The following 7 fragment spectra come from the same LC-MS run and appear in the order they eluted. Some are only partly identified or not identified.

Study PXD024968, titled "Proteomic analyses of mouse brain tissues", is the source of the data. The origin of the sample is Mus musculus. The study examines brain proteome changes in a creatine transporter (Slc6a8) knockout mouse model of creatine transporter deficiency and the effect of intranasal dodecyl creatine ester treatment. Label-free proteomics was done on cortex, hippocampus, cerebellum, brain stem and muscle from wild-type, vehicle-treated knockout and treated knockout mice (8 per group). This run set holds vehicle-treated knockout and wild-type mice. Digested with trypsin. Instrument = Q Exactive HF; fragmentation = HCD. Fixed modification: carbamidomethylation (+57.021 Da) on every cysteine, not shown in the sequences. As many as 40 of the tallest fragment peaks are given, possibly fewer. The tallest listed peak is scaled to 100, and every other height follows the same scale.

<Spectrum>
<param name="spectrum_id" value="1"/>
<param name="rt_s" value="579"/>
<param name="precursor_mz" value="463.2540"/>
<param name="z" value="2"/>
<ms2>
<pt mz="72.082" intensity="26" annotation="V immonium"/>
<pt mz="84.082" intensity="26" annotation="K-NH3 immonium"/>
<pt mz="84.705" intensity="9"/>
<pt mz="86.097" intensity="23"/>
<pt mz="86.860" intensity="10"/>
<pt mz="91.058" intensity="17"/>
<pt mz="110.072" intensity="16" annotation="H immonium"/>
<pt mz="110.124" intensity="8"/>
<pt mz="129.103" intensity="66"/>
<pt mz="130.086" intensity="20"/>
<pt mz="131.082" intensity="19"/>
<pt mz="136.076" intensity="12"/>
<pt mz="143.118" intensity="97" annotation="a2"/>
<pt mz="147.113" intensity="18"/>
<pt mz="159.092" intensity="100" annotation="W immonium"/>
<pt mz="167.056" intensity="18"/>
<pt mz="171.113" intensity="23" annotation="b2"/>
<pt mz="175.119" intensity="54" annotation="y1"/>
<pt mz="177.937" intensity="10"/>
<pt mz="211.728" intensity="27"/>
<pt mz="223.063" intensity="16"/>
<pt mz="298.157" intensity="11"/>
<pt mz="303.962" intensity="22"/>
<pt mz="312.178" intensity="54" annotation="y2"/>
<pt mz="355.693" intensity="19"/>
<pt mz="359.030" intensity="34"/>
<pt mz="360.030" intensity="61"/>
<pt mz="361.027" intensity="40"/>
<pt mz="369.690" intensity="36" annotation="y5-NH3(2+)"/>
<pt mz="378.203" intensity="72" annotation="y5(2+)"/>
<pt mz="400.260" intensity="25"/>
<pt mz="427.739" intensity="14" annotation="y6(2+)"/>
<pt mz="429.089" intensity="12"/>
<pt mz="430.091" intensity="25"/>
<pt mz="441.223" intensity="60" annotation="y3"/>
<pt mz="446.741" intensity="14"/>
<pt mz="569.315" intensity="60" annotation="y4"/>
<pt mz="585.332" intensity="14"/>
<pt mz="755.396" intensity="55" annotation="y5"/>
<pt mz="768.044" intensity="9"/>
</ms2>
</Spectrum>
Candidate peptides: {"AVWKEHR": 0.99}
Chemical formula: C42H64N14O10; Calculated monoisotopic mass: 924.4930 Da; Backbone bonds with an ion: 6 of 6; Species: Mus musculus; Measured neutral mass: 924.493 Da

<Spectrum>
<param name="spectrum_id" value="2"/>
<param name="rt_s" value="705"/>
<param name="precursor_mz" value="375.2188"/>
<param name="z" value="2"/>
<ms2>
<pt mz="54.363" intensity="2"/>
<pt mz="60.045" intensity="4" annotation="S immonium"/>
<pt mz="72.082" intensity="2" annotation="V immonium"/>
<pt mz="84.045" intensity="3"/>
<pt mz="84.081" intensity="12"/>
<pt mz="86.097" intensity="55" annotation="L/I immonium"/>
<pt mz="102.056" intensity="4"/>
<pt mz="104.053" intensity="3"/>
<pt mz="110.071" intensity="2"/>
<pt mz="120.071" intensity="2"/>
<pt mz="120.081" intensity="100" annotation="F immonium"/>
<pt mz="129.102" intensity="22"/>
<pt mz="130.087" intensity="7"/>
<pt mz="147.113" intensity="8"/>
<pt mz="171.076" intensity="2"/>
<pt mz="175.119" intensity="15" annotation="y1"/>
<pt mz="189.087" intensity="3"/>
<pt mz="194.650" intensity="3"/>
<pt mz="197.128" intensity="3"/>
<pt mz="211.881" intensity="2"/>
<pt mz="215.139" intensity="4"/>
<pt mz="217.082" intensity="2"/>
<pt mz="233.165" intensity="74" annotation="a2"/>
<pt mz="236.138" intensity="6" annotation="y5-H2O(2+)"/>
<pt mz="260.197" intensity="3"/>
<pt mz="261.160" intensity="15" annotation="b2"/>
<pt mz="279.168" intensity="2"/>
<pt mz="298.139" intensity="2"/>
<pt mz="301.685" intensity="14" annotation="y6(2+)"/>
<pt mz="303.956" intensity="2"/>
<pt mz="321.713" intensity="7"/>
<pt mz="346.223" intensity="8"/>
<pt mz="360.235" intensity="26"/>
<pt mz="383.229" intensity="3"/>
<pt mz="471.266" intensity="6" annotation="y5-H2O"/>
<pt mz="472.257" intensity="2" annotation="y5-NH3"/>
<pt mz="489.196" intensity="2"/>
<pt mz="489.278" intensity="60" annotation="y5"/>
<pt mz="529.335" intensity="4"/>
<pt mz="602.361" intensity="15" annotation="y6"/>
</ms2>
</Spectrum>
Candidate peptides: {"FLVGSAR": 0.80}
Measured neutral mass: 748.423 Da

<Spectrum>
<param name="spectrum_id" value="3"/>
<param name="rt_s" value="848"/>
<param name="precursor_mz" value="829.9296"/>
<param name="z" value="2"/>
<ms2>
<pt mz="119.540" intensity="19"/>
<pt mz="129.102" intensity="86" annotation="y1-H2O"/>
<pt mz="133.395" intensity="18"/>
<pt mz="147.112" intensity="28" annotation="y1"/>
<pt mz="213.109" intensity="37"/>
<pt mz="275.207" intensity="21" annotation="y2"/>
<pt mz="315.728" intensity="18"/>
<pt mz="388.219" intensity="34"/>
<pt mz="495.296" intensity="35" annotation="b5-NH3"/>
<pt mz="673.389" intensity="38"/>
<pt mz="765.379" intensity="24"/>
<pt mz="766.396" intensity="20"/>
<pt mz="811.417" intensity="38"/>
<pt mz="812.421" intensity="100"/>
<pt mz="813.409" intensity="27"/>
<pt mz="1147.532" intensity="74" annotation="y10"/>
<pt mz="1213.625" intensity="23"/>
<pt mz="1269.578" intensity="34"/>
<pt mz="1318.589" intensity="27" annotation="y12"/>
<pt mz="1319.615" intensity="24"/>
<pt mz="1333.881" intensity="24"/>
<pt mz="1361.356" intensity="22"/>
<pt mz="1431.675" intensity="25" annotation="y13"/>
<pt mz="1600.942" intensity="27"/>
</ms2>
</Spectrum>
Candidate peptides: {"KVLGNPSNEEMNAKK": 0.90}
Chemical formula: C69H119N21O24S; Calculated monoisotopic mass: 1657.8458 Da; Backbone bonds with an ion: 5 of 14; Species: Mus musculus; Measured neutral mass: 1657.845 Da

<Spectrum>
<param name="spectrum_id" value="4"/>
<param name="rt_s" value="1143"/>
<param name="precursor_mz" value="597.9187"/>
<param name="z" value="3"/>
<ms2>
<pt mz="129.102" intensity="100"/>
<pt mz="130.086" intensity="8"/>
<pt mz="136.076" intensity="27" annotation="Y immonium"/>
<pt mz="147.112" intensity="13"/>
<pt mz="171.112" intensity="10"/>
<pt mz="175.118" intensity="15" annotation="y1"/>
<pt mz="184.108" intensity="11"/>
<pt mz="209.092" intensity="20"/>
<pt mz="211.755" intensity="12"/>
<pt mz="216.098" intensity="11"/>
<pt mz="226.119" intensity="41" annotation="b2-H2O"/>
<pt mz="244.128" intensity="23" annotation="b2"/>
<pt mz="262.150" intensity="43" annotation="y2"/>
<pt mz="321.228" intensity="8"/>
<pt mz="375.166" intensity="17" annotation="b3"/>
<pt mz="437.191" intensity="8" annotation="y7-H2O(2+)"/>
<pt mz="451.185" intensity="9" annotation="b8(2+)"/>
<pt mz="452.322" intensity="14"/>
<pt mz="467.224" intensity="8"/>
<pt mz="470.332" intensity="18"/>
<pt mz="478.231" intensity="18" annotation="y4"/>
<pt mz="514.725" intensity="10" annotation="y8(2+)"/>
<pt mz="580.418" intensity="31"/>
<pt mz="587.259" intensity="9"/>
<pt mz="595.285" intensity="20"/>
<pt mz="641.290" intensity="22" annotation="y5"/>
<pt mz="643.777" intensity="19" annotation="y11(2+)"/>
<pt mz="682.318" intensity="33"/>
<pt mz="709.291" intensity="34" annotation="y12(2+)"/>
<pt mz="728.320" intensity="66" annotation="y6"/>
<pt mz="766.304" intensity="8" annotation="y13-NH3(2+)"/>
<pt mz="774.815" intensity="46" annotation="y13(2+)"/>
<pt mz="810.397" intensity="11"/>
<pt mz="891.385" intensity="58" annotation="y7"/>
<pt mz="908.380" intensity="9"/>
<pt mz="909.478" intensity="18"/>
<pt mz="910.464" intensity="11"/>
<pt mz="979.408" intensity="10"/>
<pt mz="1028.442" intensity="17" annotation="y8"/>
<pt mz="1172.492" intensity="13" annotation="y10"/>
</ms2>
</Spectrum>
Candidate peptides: {"DKMMNGSHYSYSESR": 0.99}
Chemical formula: C73H110N22O27S2; Calculated monoisotopic mass: 1790.7352 Da; Backbone bonds with an ion: 11 of 14; Species: Mus musculus; Measured neutral mass: 1790.734 Da

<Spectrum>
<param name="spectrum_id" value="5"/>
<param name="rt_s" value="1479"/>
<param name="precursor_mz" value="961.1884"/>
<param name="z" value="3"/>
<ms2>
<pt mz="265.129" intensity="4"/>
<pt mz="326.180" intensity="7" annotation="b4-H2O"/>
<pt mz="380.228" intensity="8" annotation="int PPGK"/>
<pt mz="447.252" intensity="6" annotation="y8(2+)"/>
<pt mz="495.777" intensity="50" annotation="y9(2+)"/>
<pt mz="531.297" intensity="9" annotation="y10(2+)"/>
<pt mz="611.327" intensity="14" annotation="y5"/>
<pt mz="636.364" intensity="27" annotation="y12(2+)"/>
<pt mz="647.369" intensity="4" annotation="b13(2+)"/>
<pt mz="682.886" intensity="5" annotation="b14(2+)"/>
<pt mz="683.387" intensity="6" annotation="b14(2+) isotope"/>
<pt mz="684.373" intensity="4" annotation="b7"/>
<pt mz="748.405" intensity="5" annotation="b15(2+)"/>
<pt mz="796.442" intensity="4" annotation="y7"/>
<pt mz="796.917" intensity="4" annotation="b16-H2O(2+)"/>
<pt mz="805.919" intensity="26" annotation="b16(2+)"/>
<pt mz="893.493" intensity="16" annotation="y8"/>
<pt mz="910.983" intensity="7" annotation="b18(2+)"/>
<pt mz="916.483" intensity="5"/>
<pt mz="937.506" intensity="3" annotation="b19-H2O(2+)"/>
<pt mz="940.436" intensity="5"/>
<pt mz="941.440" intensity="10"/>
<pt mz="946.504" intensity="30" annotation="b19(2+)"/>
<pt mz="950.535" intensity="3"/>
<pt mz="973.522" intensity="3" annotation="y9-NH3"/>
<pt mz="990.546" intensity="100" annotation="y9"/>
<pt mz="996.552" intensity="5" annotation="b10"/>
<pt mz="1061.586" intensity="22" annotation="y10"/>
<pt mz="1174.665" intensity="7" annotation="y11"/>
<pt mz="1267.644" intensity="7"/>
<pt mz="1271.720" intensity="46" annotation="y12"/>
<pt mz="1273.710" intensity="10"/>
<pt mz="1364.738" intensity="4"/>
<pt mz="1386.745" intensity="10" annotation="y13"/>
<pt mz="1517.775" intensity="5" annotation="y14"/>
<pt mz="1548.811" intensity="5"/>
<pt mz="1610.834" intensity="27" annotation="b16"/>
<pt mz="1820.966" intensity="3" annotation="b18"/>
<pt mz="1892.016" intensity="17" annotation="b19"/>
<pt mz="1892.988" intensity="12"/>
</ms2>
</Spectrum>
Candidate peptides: {"GTGKPSRPSKPTVAMDPIAPPGKPQNPR": 0.90}
Chemical formula: C125H209N39O37S; Calculated monoisotopic mass: 2880.5392 Da; Backbone bonds with an ion: 12 of 27; Species: Mus musculus; Measured neutral mass: 2880.543 Da

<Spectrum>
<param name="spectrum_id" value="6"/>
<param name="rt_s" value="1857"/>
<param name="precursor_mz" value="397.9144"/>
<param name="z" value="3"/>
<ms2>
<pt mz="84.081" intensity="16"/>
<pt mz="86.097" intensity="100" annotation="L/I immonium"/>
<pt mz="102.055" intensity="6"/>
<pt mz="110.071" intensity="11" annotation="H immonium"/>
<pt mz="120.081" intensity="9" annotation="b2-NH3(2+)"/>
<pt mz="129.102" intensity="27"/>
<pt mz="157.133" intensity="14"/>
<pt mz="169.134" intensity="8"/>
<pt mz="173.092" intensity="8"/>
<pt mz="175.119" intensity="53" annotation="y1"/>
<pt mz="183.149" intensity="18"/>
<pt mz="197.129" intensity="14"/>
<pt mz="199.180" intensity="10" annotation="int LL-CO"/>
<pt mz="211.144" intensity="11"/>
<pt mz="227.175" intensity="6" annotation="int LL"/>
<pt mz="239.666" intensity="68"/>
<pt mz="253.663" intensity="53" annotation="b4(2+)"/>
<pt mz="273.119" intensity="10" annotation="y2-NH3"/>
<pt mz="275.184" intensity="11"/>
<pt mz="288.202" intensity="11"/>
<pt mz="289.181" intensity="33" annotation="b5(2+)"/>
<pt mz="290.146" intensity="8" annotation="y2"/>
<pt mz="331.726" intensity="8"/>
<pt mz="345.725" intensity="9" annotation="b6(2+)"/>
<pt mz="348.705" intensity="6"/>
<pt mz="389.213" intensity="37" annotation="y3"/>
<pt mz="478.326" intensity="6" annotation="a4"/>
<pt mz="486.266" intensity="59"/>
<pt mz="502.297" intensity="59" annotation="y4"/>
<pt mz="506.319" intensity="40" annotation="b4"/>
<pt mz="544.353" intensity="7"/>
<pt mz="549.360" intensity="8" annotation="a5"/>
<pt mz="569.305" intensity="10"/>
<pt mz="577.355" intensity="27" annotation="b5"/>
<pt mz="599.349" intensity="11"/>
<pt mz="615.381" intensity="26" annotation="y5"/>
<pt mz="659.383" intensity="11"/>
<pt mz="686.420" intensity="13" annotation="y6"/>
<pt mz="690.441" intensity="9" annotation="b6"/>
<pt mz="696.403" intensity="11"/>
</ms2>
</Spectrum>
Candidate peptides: {"VRIHALLVDR": 0.99}
Chemical formula: C53H94N18O13; Calculated monoisotopic mass: 1190.7248 Da; Backbone bonds with an ion: 6 of 9; Species: Mus musculus; Measured neutral mass: 1190.721 Da

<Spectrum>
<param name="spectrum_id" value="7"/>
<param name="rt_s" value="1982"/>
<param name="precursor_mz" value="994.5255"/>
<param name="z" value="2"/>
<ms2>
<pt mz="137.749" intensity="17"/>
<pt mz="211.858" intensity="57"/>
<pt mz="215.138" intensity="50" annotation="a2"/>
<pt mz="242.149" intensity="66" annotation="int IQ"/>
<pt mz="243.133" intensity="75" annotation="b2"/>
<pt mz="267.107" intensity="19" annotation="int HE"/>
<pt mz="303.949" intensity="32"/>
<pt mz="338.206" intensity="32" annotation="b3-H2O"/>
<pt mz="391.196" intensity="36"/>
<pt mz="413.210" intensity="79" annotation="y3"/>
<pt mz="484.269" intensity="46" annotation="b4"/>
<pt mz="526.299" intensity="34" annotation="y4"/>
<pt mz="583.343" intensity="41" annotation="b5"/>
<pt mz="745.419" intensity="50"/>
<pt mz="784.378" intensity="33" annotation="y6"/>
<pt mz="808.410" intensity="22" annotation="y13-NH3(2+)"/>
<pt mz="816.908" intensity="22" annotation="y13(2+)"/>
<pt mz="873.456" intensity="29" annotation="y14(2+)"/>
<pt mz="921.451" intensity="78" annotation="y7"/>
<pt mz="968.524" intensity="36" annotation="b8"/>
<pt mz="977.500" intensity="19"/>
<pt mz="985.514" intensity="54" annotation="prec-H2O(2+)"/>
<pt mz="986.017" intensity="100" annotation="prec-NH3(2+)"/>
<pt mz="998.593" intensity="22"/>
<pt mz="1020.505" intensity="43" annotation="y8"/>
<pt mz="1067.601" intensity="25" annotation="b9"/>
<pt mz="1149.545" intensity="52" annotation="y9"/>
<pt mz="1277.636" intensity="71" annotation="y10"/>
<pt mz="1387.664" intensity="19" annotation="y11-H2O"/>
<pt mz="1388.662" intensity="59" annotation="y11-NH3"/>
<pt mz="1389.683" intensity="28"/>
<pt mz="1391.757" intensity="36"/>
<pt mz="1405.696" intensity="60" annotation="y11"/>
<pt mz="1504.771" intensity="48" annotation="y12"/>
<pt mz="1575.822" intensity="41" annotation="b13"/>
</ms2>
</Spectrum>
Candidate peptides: {"EIIQVQKEVHEELHEK": 0.99}
Chemical formula: C87H142N24O29; Calculated monoisotopic mass: 1987.0375 Da; Backbone bonds with an ion: 11 of 15; Species: Mus musculus; Measured neutral mass: 1987.036 Da